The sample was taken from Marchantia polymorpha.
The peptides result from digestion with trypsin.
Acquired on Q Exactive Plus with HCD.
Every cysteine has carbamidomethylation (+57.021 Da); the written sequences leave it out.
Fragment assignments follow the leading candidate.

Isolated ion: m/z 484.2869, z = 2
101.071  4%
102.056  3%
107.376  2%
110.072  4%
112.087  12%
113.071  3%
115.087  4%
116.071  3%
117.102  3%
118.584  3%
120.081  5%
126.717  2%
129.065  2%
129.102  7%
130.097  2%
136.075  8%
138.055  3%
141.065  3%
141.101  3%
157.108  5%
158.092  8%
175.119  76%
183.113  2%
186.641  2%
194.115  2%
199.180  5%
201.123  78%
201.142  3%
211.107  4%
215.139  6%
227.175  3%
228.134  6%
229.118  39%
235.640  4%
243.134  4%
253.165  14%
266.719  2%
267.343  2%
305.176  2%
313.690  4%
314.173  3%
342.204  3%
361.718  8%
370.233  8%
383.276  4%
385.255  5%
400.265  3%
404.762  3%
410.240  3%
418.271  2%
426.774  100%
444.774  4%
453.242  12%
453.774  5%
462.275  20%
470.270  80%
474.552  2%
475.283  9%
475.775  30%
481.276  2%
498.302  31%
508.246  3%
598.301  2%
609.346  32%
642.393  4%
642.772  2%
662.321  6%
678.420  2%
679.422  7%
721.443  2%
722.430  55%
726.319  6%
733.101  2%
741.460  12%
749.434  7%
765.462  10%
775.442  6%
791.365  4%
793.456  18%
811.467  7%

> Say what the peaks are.
175.119 -> y1 +R, 470.270 -> y4 +PPT, 235.640 -> y4²⁺, 313.690 -> y5²⁺ +R, 370.233 -> y6²⁺ +I, 426.774 -> y7²⁺ +I, 229.118 -> b2 +DI, 342.204 -> b3 +I, 498.302 -> b4 +R, 793.456 -> b7 +PPT, 157.108 -> y1-H2O, 158.092 -> y1-NH3, 453.242 -> y4-NH3, 609.346 -> y5-NH3, 305.176 -> y5-NH3²⁺, 721.443 -> y6-H2O, 722.430 -> y6-NH3, 361.718 -> y6-NH3²⁺, 211.107 -> b2-H2O, 481.276 -> b4-NH3, 775.442 -> b7-H2O, 201.123 -> a2, 765.462 -> a7, 475.283 -> precursor-H2O²⁺, 475.775 -> precursor-NH3²⁺, 199.180 -> internal II-CO, 227.175 -> internal II, 383.276 -> internal IIR, 112.087 -> imm. R-NH3

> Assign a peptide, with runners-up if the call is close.
  DIIRPPTR (very likely)